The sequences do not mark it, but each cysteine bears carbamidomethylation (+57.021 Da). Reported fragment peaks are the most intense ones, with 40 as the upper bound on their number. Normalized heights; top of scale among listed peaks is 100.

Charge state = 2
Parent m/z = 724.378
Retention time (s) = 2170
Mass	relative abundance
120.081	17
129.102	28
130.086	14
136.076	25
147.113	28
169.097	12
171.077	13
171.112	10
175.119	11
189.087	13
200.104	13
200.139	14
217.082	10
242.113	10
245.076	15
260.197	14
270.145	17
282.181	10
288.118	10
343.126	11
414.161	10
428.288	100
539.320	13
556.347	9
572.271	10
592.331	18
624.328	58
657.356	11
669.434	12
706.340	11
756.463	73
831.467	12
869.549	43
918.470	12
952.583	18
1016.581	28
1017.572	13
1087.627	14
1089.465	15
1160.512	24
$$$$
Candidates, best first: {"GDTSAM[Oxidation]ISLQPALK": "99%"}
Mods: oxidation on M6; Elemental formula: C61H106N16O22S; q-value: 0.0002; Observed mass: 1446.741 Da
What each peak is: {"129.102": "y1-H2O", "130.086": "y1-NH3", "147.113": "y1", "169.097": "PA internal", "171.077": "TS-H2O internal", "189.087": "TS internal", "217.082": "DT internal", "260.197": "y2", "282.181": "PAL internal", "343.126": "b4-H2O", "414.161": "b5-H2O", "428.288": "y4", "539.320": "y5-NH3", "556.347": "y5", "669.434": "y6", "756.463": "y7", "869.549": "y8", "952.583": "y9-CH4SO", "1016.581": "y9", "1087.627": "y10"}

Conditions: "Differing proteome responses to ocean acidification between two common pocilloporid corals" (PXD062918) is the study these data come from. Sample origin: Stylophora pistillata. The peptides come from proteins digested with trypsin. Ions fragmented via HCD.